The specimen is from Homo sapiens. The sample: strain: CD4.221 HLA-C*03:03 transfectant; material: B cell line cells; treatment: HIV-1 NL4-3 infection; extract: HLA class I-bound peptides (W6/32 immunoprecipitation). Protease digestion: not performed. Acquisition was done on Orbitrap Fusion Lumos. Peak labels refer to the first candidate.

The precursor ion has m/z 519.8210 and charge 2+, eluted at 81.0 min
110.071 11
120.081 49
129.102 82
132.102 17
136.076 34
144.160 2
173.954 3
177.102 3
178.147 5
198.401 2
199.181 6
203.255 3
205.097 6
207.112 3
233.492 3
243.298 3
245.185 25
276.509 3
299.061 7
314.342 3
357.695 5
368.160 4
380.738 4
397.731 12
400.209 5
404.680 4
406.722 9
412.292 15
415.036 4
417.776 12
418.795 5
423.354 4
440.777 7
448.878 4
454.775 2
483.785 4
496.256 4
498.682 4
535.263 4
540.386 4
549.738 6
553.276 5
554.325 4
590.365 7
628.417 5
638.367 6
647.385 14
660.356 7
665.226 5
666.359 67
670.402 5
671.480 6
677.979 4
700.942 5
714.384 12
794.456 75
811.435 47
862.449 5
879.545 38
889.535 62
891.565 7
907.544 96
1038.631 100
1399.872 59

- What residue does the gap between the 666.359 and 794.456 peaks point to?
  gap=128.097; residue=lysine (K); residue mass=128.095

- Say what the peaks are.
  {"132.102": "y1", "245.185": "y2", "671.480": "y6", "417.776": "y7(2+)", "891.565": "y8", "205.097": "b2", "368.160": "b3", "496.256": "b4", "553.276": "b5", "666.359": "b6", "794.456": "b7", "397.731": "b7(2+)", "907.544": "b8", "535.263": "b5-18", "889.535": "b8-18", "177.102": "a2", "638.367": "a6", "879.545": "a8", "1038.631": "prec", "412.292": "internal GLKI", "120.081": "imm. F", "136.076": "imm. Y"}

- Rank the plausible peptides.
  FGYKGLKIL
Match confidence: 0.99